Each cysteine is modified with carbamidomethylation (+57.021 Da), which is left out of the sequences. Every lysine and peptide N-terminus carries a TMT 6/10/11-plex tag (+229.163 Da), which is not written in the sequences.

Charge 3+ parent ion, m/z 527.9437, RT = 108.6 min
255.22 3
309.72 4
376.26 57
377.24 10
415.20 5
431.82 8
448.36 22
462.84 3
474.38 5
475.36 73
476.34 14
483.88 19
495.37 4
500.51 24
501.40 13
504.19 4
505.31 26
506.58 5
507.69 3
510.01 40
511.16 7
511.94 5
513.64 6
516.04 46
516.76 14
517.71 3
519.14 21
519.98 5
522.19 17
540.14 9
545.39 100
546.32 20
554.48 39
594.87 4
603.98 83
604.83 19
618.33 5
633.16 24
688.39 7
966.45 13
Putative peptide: MDEADASSAVK
Chance of being right: 99%
Mods: only the fixed ones
Formula: C60[13C]8H114N14[15N]2O24S
Monoisotopic mass: 1580.8122 Da
Error: -1.8 ppm
Explained intensity: 63%
Precursor neutral mass: 1580.809 Da
Residues whose order the peaks leave open: M1-A6
Fragment assignments: 545.39 [b_9-H2O++]; 603.98 [b_10++]; 475.36 [y_2+]; 376.26 [y_1+]; 510.01 [b_8-H2O++]; 554.48 [b_9++]; 633.16 [y_4+]; 448.36 [a_2+]; 519.14 [b_8++]; 522.19 [prec-H2O+++]; 377.24 [y_1+ M+1]; 431.82 [b_6++]; 594.87 [b_10-H2O++]

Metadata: Origin (species): Rattus norvegicus. Conditions of this sample: strain: Han Wistar (RjHan:WI); time: 12 weeks on diet; diet: CDAA and CSAA animals mixed in one TMT plex. Digest: trypsin. Acquired on Orbitrap Fusion Lumos with CID. Expect fragment mass errors of up to 0.5 m/z.